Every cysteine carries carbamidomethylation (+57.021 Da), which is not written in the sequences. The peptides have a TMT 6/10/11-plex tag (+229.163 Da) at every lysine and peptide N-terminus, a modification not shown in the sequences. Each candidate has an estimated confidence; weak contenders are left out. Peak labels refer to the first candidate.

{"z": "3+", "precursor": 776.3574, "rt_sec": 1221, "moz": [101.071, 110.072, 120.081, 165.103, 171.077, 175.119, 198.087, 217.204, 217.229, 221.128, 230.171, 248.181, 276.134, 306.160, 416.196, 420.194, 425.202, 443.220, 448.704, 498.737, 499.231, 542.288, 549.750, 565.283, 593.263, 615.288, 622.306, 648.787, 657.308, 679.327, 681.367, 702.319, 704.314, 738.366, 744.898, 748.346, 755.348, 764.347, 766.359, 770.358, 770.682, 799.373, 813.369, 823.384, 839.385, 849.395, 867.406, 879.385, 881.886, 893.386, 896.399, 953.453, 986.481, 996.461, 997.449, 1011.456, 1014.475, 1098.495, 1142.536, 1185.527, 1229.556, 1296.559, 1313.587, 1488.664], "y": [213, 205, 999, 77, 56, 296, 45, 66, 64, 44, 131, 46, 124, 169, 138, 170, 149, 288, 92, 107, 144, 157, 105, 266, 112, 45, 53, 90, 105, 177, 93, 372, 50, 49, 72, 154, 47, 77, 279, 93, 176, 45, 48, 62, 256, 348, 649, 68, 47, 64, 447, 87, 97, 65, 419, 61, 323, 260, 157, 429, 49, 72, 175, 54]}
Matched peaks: 175.119 = y1, 306.160 = y2, 443.220 = y3, 542.288 = y4, 702.319 = y5, 839.385 = y6, 420.194 = y6^2+, 896.399 = y7, 448.704 = y7^2+, 997.449 = y8, 499.231 = y8^2+, 1098.495 = y9, 549.750 = y9^2+, 1185.527 = y10, 593.263 = y10^2+, 1313.587 = y11, 881.886 = y16^2+, 565.283 = b3, 622.306 = b4, 679.327 = b5, 766.359 = b6, 867.406 = b7, 1014.475 = b8, 1142.536 = b9, 1229.556 = b10, 813.369 = b14^2+, 893.386 = b15^2+, 1011.456 = b17^2+, 1296.559 = y11-17, 648.787 = y11-17^2+, 748.346 = b6-18, 849.395 = b7-18, 996.461 = b8-18, 738.366 = a6, 986.481 = a8, 770.358 = precursor-18^3+, 770.682 = precursor-17^3+, 276.134 = internal-FQ, 101.071 = imm Q, 110.072 = imm H, 120.081 = imm F, 230.171 = tag ion
Call: YGDGGSTFQSTTGHCVHMR 99%
Formula: C94[13C]4H148N29[15N]O32S2
Theoretical neutral mass: 2326.0422 Da
Precursor error: +3.5 ppm
From protein: Heterogeneous nuclear ribonucleoprotein H (Hnrnph1, Q8VHV7)
Measured neutral mass: 2326.050 Da

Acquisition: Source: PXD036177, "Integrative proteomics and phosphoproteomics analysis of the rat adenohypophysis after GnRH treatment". The sample comes from Rattus norvegicus. Experimental condition: material: adenohypophysis; multiplexed conditions: negative control and GnRH (gonadorelin) treated. Protease used: trypsin. The mass spectrometer used was Q Exactive HF, with HCD as the fragmentation method.